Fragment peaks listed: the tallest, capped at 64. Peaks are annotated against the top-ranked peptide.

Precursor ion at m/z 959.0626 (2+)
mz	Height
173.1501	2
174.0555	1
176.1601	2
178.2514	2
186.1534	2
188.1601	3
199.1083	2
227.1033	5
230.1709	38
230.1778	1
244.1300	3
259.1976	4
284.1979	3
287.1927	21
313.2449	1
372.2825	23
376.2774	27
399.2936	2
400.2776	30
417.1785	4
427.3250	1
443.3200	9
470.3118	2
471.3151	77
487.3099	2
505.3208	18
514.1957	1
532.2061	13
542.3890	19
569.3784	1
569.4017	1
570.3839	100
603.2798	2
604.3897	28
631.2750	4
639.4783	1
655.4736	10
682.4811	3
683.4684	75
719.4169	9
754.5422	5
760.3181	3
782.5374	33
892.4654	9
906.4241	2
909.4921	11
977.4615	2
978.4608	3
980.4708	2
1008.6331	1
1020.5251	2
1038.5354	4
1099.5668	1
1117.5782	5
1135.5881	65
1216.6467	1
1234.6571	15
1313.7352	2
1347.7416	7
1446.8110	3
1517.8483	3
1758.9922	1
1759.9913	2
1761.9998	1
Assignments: 570.3839 b4, 471.3151 b3, 683.4684 b5, 1135.5881 y7, 230.1709 intact tag, 782.5374 b6, 400.2776 b2, 604.3897 y3, 376.2774 y1, 372.2825 a2, 287.1927 b1, 542.3890 a4, 505.3208 y2, 1234.6571 y8, 532.2061 internal-PEW[Trp->Kynurenin]D, 909.4921 y5, 655.4736 a5, 443.3200 a3, 719.4169 y4, 892.4654 y5-NH3, 1347.7416 y9, 754.5422 a6, 227.1033 internal-PE, 1117.5782 y7-H2O, 259.1976 a1, 631.2750 internal-PEW[Trp->Kynurenin]DV, 417.1785 internal-PEW[Trp->Kynurenin], 1038.5354 y6, 284.1979 internal-IAV, 1517.8483 y11, 1446.8110 y10, 760.3181 internal-PEW[Trp->Kynurenin]DVE, 1313.7352 b10, 199.1083 internal-PE-CO, 487.3099 y2-H2O, 1020.5251 y6-H2O, 1216.6467 y8-H2O, 1008.6331 b8
Top candidate: [TMT6plex]-GIAVIVPEW[Trp->Kynurenin]DVEK[TMT6plex]
Probability: 90%
Mods: a TMT 6/10/11-plex tag on the N-terminus, oxidation to kynurenine on W9 and a TMT 6/10/11-plex tag on K13
Formula: C83[13C]8H147N17[15N]2O25
Calculated mass: 1916.1025 Da
Error: +4.3 ppm
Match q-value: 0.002
Neutral mass: 1916.111 Da
Order not shown by the fragments: none

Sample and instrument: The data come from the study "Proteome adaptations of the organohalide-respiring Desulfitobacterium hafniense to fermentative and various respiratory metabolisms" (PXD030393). Organism of origin: Desulfitobacterium hafniense DCB-2. Recorded for this sample: strain: DCB-2; material: cells; extract: OFF-Gel peptide fraction; fraction: 01. Enzyme used for proteolysis: trypsin. Precursors were fragmented using HCD; instrument: Orbitrap Fusion Lumos.